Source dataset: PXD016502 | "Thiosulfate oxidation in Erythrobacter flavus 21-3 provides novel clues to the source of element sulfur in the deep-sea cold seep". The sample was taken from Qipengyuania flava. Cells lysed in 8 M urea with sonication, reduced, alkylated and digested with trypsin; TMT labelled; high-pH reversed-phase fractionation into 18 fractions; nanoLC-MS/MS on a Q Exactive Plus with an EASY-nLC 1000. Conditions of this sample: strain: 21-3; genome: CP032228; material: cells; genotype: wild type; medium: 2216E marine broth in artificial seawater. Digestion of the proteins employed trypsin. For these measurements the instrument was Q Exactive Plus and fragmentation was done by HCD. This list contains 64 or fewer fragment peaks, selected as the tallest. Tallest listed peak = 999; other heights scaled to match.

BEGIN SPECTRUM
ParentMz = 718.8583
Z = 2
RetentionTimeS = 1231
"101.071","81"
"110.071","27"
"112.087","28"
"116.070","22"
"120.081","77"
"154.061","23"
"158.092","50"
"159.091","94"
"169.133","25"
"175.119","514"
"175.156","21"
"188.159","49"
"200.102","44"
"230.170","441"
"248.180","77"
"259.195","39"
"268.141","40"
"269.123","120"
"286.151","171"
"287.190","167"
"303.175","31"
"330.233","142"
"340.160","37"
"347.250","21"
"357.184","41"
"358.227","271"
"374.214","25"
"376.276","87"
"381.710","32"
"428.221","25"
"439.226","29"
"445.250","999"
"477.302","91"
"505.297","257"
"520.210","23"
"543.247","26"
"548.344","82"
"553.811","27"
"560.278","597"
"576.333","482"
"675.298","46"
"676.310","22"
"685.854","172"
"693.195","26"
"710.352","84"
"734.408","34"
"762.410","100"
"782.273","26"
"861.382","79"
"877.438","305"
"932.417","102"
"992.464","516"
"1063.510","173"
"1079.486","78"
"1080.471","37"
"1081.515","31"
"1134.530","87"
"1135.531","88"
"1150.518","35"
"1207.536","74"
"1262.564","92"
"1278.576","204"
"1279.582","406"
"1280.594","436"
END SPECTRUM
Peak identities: y1 +R 175.12, y2 +Q 303.18, y3 +A 374.21, y4 +A 445.25, y5 +D 560.28, y6 +D 675.30, y7 +W 861.38, y8 +A 932.42, y9 +F 1079.49, y10 +A 1150.52, b1 +(+229.16)-G 287.19, b2 +A 358.23, b3 +F 505.30, b4 +A 576.33, b5 +W 762.41, b6 +D 877.44, b7 +D 992.46, b8 +A 1063.51, b9 +A 1134.53, y1-NH3 158.09, y2-NH3 286.15, y3-NH3 357.18, y4-NH3 428.22, y5-NH3 543.25, a1 259.20, a2 330.23, a3 477.30, precursor-NH3 2+ 710.35, AQ internal 200.10, imm Q 101.07, imm R-NH3 112.09, imm F 120.08, imm W 159.09, whole tag 230.17, b9 iso1 1135.53
Call: (+229.16)-GAFAWDDAAQR
Posterior probability: 0.99
Modifications: a TMT 6/10/11-plex tag on the N-terminus
Elemental formula: C61[13C]4H94N17[15N]O19
Precursor mass error: -1.9 ppm
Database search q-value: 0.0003
Measured neutral mass: 1435.702 Da